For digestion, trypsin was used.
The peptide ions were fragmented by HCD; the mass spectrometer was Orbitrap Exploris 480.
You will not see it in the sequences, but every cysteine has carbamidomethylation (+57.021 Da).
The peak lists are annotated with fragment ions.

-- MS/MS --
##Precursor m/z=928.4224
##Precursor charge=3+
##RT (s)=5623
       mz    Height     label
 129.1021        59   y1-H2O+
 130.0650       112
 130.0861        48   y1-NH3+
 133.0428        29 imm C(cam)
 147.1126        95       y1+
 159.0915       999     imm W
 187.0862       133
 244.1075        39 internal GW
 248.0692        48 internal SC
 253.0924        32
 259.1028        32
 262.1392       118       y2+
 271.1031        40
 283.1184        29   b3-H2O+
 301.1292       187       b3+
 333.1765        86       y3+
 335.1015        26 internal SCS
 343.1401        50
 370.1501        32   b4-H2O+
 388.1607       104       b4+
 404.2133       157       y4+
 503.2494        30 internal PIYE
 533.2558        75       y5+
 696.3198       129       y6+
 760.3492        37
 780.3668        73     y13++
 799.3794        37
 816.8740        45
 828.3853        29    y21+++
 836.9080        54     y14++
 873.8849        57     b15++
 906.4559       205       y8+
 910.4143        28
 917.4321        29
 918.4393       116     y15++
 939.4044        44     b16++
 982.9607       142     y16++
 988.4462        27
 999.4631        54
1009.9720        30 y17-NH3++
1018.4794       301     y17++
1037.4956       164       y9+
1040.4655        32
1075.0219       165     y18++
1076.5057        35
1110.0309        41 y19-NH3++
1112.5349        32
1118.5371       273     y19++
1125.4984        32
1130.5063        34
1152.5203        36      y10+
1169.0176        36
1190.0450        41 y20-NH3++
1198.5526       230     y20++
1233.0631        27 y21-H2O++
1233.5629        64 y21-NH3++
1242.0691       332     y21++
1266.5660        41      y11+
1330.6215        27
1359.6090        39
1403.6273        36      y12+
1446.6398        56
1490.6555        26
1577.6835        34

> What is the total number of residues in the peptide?
Peptide length = 24 residues.

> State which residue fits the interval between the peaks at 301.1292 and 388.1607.
With a residue mass of 87.0320, serine (S) matches the gap of 87.0315.

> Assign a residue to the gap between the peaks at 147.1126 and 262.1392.
The gap comes to 115.0266. The residue that fits is aspartate (D), residue mass 115.0269.

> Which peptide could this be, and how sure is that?
GGWSCSLAEYIRHNDMPIYEAADK
Confidence: high, 99%